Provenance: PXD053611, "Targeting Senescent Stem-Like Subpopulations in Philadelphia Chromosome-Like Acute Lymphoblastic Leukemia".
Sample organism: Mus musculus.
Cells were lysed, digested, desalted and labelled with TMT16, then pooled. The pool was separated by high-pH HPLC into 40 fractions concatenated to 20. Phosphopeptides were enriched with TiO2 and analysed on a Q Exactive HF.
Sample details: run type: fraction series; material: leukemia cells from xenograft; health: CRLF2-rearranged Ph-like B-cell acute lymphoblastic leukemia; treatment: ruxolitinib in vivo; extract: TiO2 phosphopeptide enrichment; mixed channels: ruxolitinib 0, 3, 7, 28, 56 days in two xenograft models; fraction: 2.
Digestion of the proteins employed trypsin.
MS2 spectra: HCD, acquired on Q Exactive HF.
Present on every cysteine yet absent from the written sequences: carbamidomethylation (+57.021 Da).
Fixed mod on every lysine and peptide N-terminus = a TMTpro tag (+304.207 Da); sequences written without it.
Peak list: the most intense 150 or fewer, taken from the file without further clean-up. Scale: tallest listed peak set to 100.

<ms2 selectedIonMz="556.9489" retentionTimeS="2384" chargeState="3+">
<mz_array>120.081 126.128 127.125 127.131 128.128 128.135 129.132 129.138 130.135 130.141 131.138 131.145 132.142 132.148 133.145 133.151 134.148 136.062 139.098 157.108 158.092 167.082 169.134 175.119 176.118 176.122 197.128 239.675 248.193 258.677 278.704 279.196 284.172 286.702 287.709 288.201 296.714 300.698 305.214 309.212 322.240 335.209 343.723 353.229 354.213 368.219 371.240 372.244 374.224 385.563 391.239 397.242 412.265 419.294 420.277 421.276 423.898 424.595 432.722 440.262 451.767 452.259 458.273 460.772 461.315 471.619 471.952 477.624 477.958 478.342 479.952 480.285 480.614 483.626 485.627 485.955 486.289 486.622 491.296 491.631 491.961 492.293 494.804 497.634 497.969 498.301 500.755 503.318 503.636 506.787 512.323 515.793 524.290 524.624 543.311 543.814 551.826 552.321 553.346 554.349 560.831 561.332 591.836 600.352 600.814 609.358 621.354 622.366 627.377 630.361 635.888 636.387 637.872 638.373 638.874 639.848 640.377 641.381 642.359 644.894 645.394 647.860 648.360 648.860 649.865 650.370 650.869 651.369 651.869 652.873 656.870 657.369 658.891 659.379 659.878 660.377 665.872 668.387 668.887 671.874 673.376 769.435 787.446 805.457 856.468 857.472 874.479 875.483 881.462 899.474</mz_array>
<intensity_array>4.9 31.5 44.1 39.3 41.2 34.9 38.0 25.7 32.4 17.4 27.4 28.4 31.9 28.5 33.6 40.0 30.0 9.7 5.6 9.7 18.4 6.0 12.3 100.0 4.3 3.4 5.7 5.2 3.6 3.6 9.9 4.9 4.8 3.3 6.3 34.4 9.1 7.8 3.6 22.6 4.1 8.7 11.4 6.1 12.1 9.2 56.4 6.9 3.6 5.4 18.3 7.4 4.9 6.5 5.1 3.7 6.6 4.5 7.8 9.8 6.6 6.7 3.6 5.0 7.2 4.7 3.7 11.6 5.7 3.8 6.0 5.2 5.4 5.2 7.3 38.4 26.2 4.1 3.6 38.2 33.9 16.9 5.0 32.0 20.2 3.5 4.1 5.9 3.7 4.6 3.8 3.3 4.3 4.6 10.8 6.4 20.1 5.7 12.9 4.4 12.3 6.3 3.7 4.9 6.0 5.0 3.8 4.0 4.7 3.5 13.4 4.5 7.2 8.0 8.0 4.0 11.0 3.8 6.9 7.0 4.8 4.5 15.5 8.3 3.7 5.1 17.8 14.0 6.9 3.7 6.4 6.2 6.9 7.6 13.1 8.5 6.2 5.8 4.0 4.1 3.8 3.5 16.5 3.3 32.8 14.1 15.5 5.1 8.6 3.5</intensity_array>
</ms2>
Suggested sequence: RRS(+79.97)FSIS(+79.97)PVR (confidence 0.98)
Mods: phosphorylation on S3 and phosphorylation on S7
Elemental formula: C60[13C]7H116N20[15N]2O23P2
Theoretical neutral mass: 1667.8234 Da
Precursor error: +0.9 ppm
Intensity explained: 48%
Measured neutral mass: 1667.825 Da
Identified fragments:
| m/z | ion |
|---|---|
| 175.119 | y1 |
| 371.240 | y3 |
| 127.125 | reporter ion |
| 128.128 | reporter ion |
| 133.151 | reporter ion |
| 127.131 | reporter ion |
| 129.132 | reporter ion |
| 128.135 | reporter ion |
| 133.145 | reporter ion |
| 130.135 | reporter ion |
| 132.142 | reporter ion |
| 126.128 | reporter ion |
| 134.148 | reporter ion |
| 132.148 | reporter ion |
| 131.145 | reporter ion |
| 131.138 | reporter ion |
| 129.138 | reporter ion |
| 309.212 | b2(2+) |
| 158.092 | y1-NH3 |
| 130.141 | reporter ion |
| 787.446 | y7-H3PO4 |
| 553.346 | y5-H3PO4 |
| 354.213 | y3-NH3 |
| 343.723 | b3-H3PO4(2+) |
| 640.377 | y6-H3PO4 |
| 440.262 | y4-H3PO4 |
| 157.108 | y1-H2O |
| 300.698 | b2-NH3(2+) |
| 461.315 | b1 |
| 372.244 | y3 13C |
| 353.229 | y3-H2O |
| 600.814 | b7-H3PO4(2+) |
| 460.772 | b5-H3PO4(2+) |
| 120.081 | imm. F |
| 524.624 | parent-H3PO4(3+) 13C |
| 554.349 | y5-H3PO4 13C |
| 524.290 | parent-H3PO4(3+) |
| 500.755 | b5-H2O(2+) |
| 641.381 | y6-H3PO4 13C |
| 305.214 | whole tag |
| 176.122 | y1 13C |